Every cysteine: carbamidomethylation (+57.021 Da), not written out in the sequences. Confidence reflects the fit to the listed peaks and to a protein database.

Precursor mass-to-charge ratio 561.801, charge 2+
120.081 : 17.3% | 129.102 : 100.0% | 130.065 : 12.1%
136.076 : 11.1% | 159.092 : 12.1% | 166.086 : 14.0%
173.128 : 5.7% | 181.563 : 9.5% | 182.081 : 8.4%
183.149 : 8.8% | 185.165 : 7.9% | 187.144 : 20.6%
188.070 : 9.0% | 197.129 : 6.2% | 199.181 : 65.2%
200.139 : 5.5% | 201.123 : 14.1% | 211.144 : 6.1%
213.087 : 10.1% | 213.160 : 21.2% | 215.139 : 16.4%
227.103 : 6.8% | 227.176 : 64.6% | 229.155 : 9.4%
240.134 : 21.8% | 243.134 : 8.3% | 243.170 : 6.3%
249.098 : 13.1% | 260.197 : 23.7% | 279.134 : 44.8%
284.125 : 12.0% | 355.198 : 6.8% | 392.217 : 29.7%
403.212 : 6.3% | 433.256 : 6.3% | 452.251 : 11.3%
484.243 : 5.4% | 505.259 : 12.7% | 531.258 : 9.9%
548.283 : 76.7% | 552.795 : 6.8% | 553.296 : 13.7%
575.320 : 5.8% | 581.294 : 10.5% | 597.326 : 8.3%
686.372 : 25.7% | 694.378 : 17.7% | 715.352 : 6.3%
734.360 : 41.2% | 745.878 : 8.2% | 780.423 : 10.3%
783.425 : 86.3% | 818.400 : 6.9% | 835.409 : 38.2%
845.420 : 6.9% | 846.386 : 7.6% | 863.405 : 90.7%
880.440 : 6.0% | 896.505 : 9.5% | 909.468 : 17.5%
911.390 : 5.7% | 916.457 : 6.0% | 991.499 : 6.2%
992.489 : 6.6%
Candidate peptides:
#1 RYIDWEKL: high, 99%
PTMs: none
Molecular formula: C53H79N13O14
Matched intensity: 28%
Bond coverage: 5 of 7
Organism: Homo sapiens
Neutral mass: 1121.587 Da
Order taken from the database: R1-I3
Peaks accounted for: y2 at 260.197, y4 at 575.320, b3 at 433.256, b4 at 548.283, b5 at 734.360, b6 at 863.405, b7 at 991.499, y2-17 at 243.170, b4-17 at 531.258, b6-17 at 846.386, a6 at 835.409, precursor-18^2 at 552.795, imm Y at 136.076, imm W at 159.092

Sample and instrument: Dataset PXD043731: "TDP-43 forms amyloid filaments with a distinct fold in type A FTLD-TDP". The sample under study is from Homo sapiens. Digested with chymotrypsin. Acquisition details: instrument Orbitrap Eclipse, fragmentation HCD.